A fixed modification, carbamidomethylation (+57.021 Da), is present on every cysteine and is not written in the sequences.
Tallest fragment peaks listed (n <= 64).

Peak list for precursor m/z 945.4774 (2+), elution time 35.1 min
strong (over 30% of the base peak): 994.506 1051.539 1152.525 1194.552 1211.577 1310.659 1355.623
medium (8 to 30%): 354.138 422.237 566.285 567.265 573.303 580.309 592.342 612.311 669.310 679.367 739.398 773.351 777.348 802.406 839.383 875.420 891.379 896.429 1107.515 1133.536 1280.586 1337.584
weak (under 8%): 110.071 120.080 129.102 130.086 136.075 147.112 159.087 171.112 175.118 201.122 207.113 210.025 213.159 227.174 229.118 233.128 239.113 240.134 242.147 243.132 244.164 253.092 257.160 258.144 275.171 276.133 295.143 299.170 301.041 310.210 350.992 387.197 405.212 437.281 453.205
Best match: LLTHDVCGPGTFGIFQK
Estimated confidence: secure, 99%
PTMs: only the fixed ones
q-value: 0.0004
Protein match: Aconitase/3-isopropylmalate dehydratase large subunit alpha/beta/alpha domain-containing protein (PPAR00522_LOCUS15009, A0A7S0YKB9)
Precursor neutral mass: 1888.940 Da
Order not fixed by the main ion series: T3-D5, P9-T11
Peak labels: y1 (147.11); y2 (275.17); y3 (422.24); y5 (592.34); y6 (739.40); y10 (1051.54); y11 (1211.58); y12 (1310.66); b2 (227.17); b5 (580.31); b6 (679.37); b8 (896.43); b13 (1355.62); y1-H2O (129.10); y1-NH3 (130.09); y2-H2O (257.16); y2-NH3 (258.14); y3-NH3 (405.21); y11-NH3 (1194.55); y14-NH3++ (773.35); b3-H2O (310.21); b11-H2O (1133.54); b11-H2O++ (567.27); b12-H2O (1280.59); b13-H2O++ (669.31); int(GI) (171.11); int(TH) (239.11); int(HD) (253.09); int(FQ) (276.13); int(THD) (354.14); int(THDV) (453.21); int(PGTFGI) (573.30); imm. H (110.07); imm. F (120.08)

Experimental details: The sample originates from Polytomella sp. SAG 198.80. Digestion was done with trypsin. The data come from Q Exactive HF.